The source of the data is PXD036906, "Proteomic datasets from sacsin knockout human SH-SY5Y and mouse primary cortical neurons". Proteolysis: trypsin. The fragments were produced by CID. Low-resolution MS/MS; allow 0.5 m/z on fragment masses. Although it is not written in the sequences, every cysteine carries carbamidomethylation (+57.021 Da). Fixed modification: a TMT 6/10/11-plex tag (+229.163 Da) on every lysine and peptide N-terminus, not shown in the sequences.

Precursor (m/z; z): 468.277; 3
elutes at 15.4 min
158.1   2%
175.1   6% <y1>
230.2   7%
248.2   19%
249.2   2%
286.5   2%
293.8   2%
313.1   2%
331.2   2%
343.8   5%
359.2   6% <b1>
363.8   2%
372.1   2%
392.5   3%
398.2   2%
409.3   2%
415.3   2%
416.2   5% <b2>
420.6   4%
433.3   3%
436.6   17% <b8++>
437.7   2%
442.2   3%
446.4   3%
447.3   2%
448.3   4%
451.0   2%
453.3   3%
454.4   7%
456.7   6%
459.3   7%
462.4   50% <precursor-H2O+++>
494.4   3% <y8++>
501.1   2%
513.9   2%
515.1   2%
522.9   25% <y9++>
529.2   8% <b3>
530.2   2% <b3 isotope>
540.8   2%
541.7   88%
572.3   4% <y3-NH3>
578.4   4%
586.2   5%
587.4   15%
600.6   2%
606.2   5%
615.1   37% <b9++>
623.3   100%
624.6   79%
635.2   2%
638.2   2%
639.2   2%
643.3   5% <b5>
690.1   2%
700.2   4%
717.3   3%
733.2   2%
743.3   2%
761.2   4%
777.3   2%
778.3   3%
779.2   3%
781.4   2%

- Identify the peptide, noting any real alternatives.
  EGIGGGNGKR
Chance of being right: 0.99

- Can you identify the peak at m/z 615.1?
  Identity of m/z 615.1: b9++ - the first 9 residues (EGIGGGNGK), charge 2+.

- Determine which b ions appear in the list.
  b1, b2, b3, b5, b8 and b9.

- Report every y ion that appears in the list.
  y1, y8 and y9.